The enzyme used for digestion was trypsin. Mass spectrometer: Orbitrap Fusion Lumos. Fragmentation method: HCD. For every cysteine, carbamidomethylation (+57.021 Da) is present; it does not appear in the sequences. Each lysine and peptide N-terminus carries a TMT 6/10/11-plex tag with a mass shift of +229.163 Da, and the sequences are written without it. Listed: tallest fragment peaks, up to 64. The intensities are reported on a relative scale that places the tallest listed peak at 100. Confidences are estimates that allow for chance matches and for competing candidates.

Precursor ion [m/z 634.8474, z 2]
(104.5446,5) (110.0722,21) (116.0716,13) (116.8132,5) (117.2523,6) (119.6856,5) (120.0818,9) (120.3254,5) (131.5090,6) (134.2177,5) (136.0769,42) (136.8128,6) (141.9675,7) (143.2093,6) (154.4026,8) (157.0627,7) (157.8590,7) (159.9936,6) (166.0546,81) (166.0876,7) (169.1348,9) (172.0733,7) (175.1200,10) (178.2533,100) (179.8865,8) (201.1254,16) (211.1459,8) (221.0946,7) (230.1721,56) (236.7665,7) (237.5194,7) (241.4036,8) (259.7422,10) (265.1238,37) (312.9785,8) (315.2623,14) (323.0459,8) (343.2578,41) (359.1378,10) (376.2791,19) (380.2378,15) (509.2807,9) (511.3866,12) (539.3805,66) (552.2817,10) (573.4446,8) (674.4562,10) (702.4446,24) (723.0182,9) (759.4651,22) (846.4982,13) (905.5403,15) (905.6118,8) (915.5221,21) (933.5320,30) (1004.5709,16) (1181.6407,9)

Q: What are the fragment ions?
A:
- imm(Y), 136.0769
- y1, 166.0546
- y2-CH4SO, 201.1254
- YG internal, 221.0946
- tag ion, 230.1721
- y2, 265.1238
- a1, 315.2623
- b1, 343.2578
- a3, 511.3866
- b3, 539.3805
- b4, 702.4446
- b5, 759.4651
- b6, 846.4982
- a7, 905.5403
- b7-H2O, 915.5221
- b7, 933.5320
- b8, 1004.5709

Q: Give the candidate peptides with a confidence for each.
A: LPVYGSSAVM[Oxidation]
Estimated probability: 99%
Also possible: n/a

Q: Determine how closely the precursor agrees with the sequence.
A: Calculated m/z 634.8415 implies an error of +9.2 ppm.

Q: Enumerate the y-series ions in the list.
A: y1 and y2.

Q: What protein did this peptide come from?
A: ABC transporter substrate-binding protein (Dhaf_1947, B8FR72), residues 246 to 255.

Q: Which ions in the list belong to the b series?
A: b1, b3, b4, b5, b6, b7 and b8.